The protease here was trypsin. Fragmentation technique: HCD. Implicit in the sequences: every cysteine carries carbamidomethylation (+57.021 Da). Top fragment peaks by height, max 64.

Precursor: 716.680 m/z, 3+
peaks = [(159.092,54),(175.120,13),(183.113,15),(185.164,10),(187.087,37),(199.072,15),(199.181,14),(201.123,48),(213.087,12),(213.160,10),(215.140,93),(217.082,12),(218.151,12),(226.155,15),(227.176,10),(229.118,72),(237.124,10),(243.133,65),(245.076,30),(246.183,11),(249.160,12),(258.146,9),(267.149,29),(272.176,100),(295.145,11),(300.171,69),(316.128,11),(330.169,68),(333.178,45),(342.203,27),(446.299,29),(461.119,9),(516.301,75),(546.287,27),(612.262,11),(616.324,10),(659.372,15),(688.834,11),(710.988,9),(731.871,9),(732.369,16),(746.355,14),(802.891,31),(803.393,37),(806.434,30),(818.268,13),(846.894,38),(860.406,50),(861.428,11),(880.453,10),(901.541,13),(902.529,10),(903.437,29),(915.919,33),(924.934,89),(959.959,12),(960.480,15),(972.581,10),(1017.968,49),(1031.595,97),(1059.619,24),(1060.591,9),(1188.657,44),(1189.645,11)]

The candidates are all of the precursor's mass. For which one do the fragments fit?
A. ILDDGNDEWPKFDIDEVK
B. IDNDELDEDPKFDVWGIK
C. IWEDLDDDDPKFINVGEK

Candidate C. Compare the matched b and y ions: 4 for A, 3 for B and 13 for C.

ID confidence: confident, 99%
Ion assignments: 272.18 is a2; 1031.60 is y9; 924.93 is y16++; 516.30 is y9++; 229.12 is int DL; 300.17 is b2; 159.09 is immonium W; 860.41 is y15++; 1017.97 is y17++; 201.12 is int DL-CO; 333.18 is y3; 803.39 is y14++ 13C; 915.92 is y16-H2O++; 802.89 is y14++; 245.08 is int ED; 806.43 is y7; 546.29 is y5; 226.16 is int PK; 659.37 is y6; 746.36 is y13++; 213.09 is int DP; 217.08 is int ED-CO; 688.83 is y12++; 316.13 is int WE; 258.15 is y2-H2O; 710.99 is precursor-NH3+++